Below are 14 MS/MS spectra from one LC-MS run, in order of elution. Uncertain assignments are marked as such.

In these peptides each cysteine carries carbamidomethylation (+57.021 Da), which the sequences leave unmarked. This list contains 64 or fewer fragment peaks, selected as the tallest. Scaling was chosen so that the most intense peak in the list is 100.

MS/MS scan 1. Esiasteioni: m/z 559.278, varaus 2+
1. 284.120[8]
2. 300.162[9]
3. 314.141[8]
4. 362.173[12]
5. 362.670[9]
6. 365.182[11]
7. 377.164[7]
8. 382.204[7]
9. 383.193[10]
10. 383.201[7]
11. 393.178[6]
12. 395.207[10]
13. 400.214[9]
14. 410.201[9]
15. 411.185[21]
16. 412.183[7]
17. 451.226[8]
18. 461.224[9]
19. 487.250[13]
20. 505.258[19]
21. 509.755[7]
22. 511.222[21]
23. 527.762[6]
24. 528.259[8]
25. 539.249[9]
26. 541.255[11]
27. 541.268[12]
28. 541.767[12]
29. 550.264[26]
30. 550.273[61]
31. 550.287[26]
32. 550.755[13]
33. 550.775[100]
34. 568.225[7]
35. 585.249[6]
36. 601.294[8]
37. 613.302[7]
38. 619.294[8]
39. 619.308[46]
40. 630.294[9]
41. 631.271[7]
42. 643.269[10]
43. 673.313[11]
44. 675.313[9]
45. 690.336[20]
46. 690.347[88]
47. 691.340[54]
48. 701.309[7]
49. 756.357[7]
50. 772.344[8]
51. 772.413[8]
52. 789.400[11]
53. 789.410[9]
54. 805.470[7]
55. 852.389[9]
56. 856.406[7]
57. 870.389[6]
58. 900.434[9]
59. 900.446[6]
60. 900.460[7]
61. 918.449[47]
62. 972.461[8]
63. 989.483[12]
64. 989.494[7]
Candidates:
  QAEVANQETK [high, 99%]
Assigned peaks:
505.258 → y4
619.308 → y5
690.336 → y6
789.410 → y7
395.207 → y7^2+
918.449 → y8
989.494 → y9
613.302 → b6
870.389 → b8
487.250 → y4-H2O
601.294 → y5-H2O
673.313 → y6-NH3
900.446 → y8-H2O
972.461 → y9-NH3
410.201 → b4-H2O
411.185 → b4-NH3
852.389 → b8-H2O
550.273 → p-H2O^2+
550.755 → p-NH3^2+

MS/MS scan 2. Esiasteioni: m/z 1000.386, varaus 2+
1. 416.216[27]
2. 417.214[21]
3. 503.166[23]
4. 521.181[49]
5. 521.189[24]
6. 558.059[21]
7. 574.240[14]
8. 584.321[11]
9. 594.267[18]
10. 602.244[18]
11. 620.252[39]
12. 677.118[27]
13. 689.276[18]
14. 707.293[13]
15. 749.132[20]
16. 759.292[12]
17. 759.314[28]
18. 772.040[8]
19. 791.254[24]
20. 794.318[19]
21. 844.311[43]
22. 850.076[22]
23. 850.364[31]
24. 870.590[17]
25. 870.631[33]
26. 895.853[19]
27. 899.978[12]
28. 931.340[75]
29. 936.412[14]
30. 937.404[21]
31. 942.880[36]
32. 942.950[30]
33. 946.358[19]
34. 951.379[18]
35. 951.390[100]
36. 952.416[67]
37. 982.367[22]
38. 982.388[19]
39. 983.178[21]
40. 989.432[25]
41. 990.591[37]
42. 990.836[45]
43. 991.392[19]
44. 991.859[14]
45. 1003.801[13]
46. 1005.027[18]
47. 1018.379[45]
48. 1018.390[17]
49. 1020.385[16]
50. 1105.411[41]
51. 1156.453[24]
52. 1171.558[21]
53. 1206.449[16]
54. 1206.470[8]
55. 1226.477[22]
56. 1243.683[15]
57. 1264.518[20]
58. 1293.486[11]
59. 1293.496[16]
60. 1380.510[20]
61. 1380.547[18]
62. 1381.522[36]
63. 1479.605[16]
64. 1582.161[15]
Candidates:
  DSGSSSVSSTSSSSSSS(ph)PGDK [medium, 65%]
  DSGSSSVSSTSSSSSS(ph)SPGDK [very low, 25%]
  DSGSSSVSSTSSSSS(ph)SSPGDK [very low, 10%]
The site of the modification is ambiguous.
Assigned peaks (top candidate):
416.216 → y4
844.311 → y8
931.340 → y9
1018.379 → y10
1105.411 → y11
1206.449 → y12
1293.486 → y13
1380.510 → y14
1479.605 → y15
942.880 → y20^2+
521.181 → b6
620.252 → b7
707.293 → b8
794.318 → b9
982.388 → b11
1156.453 → b13
850.364 → y19-H3PO4^2+
503.166 → b6-H2O
602.244 → b7-H2O
689.276 → b8-H2O
951.390 → p-H3PO4^2+
991.392 → p-H2O^2+
991.859 → p-NH3^2+

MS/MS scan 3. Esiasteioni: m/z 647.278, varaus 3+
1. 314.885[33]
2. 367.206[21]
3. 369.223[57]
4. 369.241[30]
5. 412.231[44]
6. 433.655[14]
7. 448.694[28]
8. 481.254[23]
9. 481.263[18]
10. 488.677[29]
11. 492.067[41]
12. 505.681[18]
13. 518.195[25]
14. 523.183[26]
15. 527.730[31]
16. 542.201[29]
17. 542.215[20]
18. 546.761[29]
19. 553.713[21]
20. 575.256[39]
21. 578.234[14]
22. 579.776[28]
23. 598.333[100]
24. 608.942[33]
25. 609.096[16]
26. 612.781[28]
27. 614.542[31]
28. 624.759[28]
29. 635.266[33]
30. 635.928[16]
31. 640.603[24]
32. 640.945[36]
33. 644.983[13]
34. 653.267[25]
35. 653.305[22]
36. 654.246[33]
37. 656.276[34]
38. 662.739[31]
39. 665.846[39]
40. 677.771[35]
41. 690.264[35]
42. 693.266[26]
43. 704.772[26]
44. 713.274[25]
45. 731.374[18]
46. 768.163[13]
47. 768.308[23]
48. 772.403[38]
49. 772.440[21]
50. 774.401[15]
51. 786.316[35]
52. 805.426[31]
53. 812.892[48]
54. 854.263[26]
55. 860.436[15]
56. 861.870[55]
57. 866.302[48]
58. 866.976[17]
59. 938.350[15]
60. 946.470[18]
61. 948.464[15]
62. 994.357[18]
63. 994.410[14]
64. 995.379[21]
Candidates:
  RAPSS(ph)GDDQSSSSTQPPR [medium, 70%]
  RAPS(ph)SGDDQSSSSTQPPR [very low, 15%]
The site of the modification is ambiguous.
Assigned peaks (top candidate):
369.223 → y3
598.333 → y5
772.403 → y7
946.470 → y9
412.231 → b4
866.302 → b8
433.655 → b8^2+
994.357 → b9
786.316 → b15^2+
481.254 → b5-H3PO4
653.305 → b7-H3PO4
448.694 → b9-H3PO4^2+
488.677 → b9-H2O^2+
662.739 → b13-H2O^2+
713.274 → b14-H2O^2+

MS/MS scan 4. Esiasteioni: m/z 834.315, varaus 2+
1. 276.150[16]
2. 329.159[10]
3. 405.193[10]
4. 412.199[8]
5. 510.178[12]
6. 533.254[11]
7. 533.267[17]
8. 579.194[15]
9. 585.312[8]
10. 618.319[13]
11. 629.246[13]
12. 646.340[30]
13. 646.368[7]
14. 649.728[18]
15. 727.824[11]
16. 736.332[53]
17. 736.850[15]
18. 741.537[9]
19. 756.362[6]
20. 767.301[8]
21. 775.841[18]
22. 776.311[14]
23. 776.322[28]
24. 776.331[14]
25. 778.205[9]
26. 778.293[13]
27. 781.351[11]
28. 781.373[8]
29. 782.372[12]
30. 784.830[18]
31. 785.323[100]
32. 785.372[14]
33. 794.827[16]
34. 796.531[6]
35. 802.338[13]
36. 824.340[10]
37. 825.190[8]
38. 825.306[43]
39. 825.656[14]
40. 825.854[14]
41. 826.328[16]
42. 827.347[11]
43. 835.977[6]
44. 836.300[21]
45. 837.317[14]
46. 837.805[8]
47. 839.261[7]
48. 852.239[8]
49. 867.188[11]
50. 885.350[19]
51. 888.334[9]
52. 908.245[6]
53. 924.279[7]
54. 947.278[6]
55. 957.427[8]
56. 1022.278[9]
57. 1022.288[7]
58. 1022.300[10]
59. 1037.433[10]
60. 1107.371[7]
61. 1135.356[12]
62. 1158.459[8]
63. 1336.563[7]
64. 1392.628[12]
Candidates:
  RGDT(ph)S(ph)TEDIQEEK [fairly high, 90%]
  RGDT(ph)ST(ph)EDIQEEK [very low, 10%]
The site of the modification is ambiguous.
Assigned peaks (top candidate):
405.193 → y3
533.254 → y4
646.340 → y5
1158.459 → y9
329.159 → b3
510.178 → b4
778.205 → b6
1022.288 → b8
1135.356 → b9
412.199 → b4-H3PO4
579.194 → b5-H3PO4
1107.371 → a9
785.323 → p-H3PO4^2+
825.306 → p-H2O^2+

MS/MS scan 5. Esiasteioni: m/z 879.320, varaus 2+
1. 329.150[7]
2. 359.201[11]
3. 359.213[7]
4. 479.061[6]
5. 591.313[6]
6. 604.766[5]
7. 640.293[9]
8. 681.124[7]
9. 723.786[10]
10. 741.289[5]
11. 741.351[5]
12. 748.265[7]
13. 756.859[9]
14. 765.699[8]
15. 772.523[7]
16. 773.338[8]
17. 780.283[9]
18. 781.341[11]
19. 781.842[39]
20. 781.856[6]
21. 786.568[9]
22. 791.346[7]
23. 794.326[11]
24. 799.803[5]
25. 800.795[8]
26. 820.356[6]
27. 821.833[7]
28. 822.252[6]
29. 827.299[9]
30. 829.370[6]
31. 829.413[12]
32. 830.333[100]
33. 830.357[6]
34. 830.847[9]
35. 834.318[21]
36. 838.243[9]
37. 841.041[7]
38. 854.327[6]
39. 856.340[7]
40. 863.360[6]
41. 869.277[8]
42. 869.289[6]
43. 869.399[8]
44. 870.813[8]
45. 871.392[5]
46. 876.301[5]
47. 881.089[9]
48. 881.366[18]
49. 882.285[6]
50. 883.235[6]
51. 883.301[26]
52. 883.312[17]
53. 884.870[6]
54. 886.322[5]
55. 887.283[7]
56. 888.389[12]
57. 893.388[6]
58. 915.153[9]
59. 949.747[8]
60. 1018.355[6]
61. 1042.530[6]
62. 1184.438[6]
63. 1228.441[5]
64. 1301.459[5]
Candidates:
  S(ph)SGYHYGVSSCEGCK [low, 50%]
  SS(ph)GYHYGVSSCEGCK [very low, 5%]
  none of these [low, 45%]
The site of the modification is ambiguous.
Assigned peaks (top candidate):
827.299 → y7
723.786 → y12^2+
1018.355 → b9
830.333 → p-H3PO4^2+
870.813 → p-NH3^2+

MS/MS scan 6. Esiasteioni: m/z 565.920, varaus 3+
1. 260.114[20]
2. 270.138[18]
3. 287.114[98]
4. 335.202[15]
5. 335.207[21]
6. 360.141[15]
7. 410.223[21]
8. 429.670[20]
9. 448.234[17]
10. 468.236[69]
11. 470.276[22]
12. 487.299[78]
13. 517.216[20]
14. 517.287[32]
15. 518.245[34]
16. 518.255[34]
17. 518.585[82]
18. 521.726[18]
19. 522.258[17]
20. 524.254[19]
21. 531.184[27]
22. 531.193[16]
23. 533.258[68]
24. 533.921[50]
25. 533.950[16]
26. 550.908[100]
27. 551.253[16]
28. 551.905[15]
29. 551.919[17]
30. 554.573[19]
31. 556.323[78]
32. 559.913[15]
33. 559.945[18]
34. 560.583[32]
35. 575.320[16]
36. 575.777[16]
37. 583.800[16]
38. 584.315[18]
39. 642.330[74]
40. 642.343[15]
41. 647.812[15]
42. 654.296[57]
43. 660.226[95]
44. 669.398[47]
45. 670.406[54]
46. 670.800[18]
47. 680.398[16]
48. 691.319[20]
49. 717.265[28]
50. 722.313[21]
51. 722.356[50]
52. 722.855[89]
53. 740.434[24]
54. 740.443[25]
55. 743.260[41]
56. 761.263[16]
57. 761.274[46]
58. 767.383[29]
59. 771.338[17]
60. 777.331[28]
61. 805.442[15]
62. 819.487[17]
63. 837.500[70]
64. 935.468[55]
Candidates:
  T(ph)GYGVEELIS(ph)ALQR [low, 50%]
  TGY(ph)GVEELIS(ph)ALQR [low, 40%]
The site of the modification is ambiguous.
Assigned peaks (top candidate):
487.299 → y4
654.296 → y5
767.383 → y6
647.812 → y11^2+
470.276 → y4-NH3
556.323 → y5-H3PO4
669.398 → y6-H3PO4
335.207 → y6-H3PO4^2+
533.258 → p-H3PO4^3+
559.913 → p-H2O^3+

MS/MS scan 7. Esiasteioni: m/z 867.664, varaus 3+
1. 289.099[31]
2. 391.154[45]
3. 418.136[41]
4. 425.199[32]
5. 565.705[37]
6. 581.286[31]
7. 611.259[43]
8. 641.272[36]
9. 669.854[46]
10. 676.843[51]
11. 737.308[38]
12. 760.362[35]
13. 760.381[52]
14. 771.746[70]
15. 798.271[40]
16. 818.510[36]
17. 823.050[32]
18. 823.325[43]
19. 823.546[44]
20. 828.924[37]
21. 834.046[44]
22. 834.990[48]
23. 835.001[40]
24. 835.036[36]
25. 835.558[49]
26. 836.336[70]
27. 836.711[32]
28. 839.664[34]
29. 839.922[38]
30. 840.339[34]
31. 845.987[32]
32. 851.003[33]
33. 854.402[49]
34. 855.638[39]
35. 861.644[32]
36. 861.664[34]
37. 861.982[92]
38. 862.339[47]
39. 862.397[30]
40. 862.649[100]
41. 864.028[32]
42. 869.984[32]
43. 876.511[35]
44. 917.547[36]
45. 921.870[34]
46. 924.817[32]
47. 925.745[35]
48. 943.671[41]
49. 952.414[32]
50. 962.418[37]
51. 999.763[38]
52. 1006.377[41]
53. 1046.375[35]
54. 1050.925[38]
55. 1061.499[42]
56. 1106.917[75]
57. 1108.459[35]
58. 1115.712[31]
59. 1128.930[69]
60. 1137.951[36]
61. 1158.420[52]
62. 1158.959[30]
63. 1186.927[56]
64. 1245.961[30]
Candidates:
  CQTAEADSES(ph)DHEVPEPESEM(ox)K [low, 45%]
  CQTAEADS(ph)ESDHEVPEPESEM(ox)K [low, 40%]
The site of the modification is ambiguous.
Assigned peaks (top candidate):
962.418 → y8
1061.499 → y9
1006.377 → y17^2+
289.099 → b2
1046.375 → b18^2+
921.870 → y16-H3PO4^2+
924.817 → b16-NH3^2+
835.001 → p-H3PO4^3+
861.664 → p-H2O^3+
861.982 → p-NH3^3+

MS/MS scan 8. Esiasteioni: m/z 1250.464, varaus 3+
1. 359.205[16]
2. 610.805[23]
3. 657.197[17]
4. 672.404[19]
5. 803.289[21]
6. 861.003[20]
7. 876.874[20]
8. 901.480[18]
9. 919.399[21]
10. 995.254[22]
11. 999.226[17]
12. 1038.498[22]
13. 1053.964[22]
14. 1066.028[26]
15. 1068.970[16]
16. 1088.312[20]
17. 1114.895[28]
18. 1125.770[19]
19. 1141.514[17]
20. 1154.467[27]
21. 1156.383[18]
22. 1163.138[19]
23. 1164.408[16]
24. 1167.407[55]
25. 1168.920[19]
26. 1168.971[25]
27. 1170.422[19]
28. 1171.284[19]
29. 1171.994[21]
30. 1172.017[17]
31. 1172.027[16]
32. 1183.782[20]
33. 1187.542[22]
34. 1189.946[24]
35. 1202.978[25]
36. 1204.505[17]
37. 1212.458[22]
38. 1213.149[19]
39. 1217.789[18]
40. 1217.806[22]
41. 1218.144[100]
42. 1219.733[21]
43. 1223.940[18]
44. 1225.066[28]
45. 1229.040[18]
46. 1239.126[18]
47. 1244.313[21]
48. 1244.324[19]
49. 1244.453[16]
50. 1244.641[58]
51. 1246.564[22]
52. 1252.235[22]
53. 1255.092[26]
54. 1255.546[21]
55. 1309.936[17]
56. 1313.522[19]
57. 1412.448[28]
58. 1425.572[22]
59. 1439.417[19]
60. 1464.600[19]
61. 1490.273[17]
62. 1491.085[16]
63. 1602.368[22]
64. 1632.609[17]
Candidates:
  NSCQDS(ph)EADEETS(ph)PGFDEQEDGSSSQTANKPSR [very low, 20%]
  NS(ph)CQDSEADEETS(ph)PGFDEQEDGSSSQTANKPSR [very low, 15%]
  none of these [medium, 65%]
The site of the modification is ambiguous.
Assigned peaks (top candidate):
359.205 → y3
901.480 → y8
1068.970 → y20^2+
1202.978 → y22^2+
1217.806 → p-H3PO4^3+
1244.453 → p-H2O^3+

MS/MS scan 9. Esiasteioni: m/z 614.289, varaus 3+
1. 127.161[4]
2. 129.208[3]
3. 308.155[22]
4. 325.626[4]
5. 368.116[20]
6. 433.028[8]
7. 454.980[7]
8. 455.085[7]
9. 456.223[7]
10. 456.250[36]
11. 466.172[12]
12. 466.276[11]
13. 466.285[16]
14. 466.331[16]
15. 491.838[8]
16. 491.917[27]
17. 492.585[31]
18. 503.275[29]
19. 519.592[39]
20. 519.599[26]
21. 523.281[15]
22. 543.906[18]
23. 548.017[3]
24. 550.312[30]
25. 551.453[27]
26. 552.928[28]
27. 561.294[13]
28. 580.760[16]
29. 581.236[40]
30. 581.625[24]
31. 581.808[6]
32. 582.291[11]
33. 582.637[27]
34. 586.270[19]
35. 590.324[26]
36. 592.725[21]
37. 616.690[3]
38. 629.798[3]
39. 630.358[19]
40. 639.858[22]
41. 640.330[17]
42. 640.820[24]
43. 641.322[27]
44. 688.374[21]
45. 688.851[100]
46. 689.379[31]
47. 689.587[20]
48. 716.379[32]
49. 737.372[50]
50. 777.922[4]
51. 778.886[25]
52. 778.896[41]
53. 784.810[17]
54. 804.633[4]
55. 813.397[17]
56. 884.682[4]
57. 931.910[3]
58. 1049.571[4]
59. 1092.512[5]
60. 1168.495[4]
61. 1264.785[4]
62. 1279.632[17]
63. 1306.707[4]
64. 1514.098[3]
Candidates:
  SVT(ph)PPPPPRGQT(ph)PPPR [medium, 70%]
  S(ph)VTPPPPPRGQT(ph)PPPR [very low, 20%]
The site of the modification is ambiguous.
Assigned peaks (top candidate):
466.276 → y4
1279.632 → y11
640.330 → y11^2+
688.851 → y12^2+
737.372 → y13^2+
491.917 → y13^3+
368.116 → b3
639.858 → y12-H3PO4^2+
688.374 → y13-H3PO4^2+
778.886 → y14-H3PO4^2+
561.294 → b6-H3PO4
456.250 → b9-H3PO4^2+
581.625 → p-H3PO4^3+

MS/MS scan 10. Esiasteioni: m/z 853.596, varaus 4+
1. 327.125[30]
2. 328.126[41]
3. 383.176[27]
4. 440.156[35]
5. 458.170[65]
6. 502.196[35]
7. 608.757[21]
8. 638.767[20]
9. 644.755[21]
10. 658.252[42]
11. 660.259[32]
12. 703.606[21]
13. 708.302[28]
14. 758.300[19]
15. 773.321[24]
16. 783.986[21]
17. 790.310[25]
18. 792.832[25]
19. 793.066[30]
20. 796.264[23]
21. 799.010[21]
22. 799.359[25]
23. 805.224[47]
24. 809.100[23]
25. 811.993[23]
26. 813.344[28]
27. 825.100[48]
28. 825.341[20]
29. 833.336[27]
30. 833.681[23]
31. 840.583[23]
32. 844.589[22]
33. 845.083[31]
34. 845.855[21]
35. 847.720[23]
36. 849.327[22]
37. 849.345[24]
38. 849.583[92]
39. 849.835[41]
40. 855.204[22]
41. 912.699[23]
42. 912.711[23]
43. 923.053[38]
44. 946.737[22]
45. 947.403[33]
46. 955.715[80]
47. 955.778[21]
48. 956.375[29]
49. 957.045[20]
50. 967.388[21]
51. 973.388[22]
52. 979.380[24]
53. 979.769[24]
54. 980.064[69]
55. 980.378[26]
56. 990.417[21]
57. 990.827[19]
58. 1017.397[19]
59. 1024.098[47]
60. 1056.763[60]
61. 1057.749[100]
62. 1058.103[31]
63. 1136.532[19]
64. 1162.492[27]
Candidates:
  ENTMAENEAGKEEQEGMEES(ph)PQS(ph)VGRQEK [medium, 70%]
  ENT(ph)MAENEAGKEEQEGMEES(ph)PQSVGRQEK [very low, 20%]
  none of these [very low, 10%]
The site of the modification is ambiguous.
Assigned peaks (top candidate):
660.259 → y16^3+
912.699 → y23^3+
955.715 → y24^3+
979.380 → y25^3+
1056.763 → y27^3+
790.310 → b7
845.855 → b15^2+
758.300 → y12-H2O^2+
1162.492 → y20-H3PO4^2+
327.125 → b3-H2O
458.170 → b4-H2O
658.252 → b6-H2O
708.302 → b13-H2O^2+
849.327 → p-NH3^4+

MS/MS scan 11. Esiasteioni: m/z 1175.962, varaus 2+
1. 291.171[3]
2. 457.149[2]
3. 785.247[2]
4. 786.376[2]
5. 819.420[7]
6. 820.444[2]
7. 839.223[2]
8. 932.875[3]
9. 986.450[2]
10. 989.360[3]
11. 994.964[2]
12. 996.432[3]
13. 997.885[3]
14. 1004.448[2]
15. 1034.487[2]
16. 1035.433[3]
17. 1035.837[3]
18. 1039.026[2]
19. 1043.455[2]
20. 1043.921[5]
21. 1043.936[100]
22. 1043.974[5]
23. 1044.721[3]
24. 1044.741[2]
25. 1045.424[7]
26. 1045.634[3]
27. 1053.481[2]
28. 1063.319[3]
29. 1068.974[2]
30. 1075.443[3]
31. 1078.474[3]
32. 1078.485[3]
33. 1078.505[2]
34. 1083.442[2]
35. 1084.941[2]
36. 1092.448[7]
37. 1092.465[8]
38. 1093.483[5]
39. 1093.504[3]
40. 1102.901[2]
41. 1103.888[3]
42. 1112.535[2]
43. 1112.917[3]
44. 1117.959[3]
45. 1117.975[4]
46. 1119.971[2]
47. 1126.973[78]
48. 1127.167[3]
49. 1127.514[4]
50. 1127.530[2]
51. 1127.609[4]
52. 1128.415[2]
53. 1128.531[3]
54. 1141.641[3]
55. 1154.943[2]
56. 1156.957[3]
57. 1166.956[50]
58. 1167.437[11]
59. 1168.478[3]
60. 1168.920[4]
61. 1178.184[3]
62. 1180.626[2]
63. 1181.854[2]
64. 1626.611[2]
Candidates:
  S(ph)PGYESESS(ph)RYESQNTELK [very low, 15%]
  S(ph)PGYESES(ph)SRYESQNTELK [very low, 15%]
  S(ph)PGYES(ph)ESSRYESQNTELK [very low, 10%]
  S(ph)PGY(ph)ESESSRYESQNTELK [very low, 10%]
  none of these [low, 50%]
The site of the modification is ambiguous.
Assigned peaks (top candidate):
819.420 → y7
1043.936 → y17^2+
1092.465 → y18^2+
1102.901 → b18^2+
1093.504 → y9-H2O
994.964 → y17-H3PO4^2+
1035.433 → y17-NH3^2+
1043.455 → y18-H3PO4^2+
1083.442 → y18-H2O^2+
1126.973 → p-H3PO4^2+
1166.956 → p-H2O^2+
1167.437 → p-NH3^2+

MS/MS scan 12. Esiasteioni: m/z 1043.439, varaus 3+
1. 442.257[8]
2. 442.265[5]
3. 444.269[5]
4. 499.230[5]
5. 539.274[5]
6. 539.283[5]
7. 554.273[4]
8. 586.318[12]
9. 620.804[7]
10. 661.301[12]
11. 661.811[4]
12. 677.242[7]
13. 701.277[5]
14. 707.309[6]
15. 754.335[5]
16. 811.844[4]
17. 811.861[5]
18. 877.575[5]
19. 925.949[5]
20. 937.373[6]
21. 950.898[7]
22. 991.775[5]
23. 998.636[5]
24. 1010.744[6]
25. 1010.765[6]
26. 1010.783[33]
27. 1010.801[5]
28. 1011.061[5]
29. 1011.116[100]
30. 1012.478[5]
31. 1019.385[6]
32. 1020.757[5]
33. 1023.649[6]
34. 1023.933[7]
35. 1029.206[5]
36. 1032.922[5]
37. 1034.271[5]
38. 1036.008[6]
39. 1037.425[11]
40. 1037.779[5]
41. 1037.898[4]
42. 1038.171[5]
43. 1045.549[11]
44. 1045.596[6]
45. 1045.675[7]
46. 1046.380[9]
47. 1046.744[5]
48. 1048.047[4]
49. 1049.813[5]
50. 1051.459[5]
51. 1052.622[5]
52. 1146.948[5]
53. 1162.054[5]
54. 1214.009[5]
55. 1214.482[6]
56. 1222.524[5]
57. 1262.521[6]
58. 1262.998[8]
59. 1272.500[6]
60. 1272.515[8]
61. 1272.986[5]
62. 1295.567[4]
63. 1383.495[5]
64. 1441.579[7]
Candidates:
  KVVDY(ph)SQFQESDDADEDYGRDSGPPTK [low, 40%]
  KVVDYS(ph)QFQESDDADEDYGRDSGPPTK [very low, 35%]
  KVVDYSQFQES(ph)DDADEDYGRDSGPPTK [very low, 15%]
The site of the modification is ambiguous.
Assigned peaks (top candidate):
586.318 → y6
539.274 → y10^2+
661.301 → y12^2+
754.335 → y14^2+
811.844 → y15^2+
1222.524 → y22^2+
442.265 → b4
1214.482 → b20^2+
1032.922 → y19-NH3^2+
1214.009 → y22-NH3^2+
1262.998 → b21-H2O^2+
1010.783 → p-H3PO4^3+
1037.425 → p-H2O^3+
1011.116 → p-H3PO4^3+ M+1

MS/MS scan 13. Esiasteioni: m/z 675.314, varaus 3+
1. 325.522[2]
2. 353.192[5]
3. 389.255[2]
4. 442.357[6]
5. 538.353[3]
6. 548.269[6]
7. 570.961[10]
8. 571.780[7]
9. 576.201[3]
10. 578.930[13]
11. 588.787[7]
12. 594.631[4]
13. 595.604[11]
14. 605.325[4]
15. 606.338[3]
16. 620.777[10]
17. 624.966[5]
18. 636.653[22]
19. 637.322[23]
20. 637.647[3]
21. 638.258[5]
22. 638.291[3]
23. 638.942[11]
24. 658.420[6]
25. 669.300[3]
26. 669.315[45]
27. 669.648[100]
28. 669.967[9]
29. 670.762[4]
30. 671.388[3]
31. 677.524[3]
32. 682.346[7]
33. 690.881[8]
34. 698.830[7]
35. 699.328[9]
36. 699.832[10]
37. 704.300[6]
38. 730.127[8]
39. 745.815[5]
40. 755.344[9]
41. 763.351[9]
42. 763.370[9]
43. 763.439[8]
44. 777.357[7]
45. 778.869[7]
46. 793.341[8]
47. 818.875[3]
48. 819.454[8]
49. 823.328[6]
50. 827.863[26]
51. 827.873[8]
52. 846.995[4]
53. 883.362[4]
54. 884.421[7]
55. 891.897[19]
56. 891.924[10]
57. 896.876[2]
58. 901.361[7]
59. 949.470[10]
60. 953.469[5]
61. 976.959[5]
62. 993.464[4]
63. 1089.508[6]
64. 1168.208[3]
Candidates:
  QLQEERPELS(ph)ESELTR [fairly high, 85%]
  QLQEERPELSES(ph)ELTR [very low, 15%]
The site of the modification is ambiguous.
Assigned peaks (top candidate):
389.255 → y3
605.325 → y5
901.361 → y7
620.777 → y10^2+
698.830 → y11^2+
763.351 → y12^2+
827.873 → y13^2+
891.897 → y14^2+
883.362 → y7-H2O
571.780 → y10-H3PO4^2+
818.875 → y13-H2O^2+
993.464 → b8-NH3
669.315 → p-H2O^3+
669.648 → p-NH3^3+
699.328 → y11^2+ M+1
699.832 → y11^2+ M+2

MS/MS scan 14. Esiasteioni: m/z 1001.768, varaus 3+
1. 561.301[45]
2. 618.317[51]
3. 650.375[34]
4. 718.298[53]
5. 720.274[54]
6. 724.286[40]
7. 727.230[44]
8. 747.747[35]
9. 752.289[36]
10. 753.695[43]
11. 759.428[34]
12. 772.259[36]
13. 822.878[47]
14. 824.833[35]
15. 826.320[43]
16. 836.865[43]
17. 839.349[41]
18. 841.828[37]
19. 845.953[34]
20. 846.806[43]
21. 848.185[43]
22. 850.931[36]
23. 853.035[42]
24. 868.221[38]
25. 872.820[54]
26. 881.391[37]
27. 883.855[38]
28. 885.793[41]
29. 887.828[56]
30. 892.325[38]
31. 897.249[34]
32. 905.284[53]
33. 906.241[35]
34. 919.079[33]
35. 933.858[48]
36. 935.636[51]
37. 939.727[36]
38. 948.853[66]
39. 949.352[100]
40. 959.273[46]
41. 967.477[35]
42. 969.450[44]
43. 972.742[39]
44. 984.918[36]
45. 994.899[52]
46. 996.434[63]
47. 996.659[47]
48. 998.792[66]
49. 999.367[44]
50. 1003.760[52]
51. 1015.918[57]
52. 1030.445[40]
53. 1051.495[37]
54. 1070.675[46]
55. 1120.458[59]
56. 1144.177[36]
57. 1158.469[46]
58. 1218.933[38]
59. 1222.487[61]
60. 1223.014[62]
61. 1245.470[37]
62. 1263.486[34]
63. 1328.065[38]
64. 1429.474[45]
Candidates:
  YNAVLGFGALTPTS(ph)PQSSHPDS(ph)PENEK [very low, 20%]
  YNAVLGFGALTPTSPQSS(ph)HPDS(ph)PENEK [very low, 15%]
  YNAVLGFGALTPTSPQS(ph)SHPDS(ph)PENEK [very low, 10%]
  none of these [low, 55%]
The site of the modification is ambiguous.
Assigned peaks (top candidate):
948.853 → y16^2+
999.367 → y17^2+
1328.065 → y24^2+
561.301 → b5
618.317 → b6
996.434 → b19-NH3^2+
949.352 → y16^2+ M+1

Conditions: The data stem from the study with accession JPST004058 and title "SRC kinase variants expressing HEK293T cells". Sampled organism(s): Homo sapiens. Proteolytic enzyme: trypsin.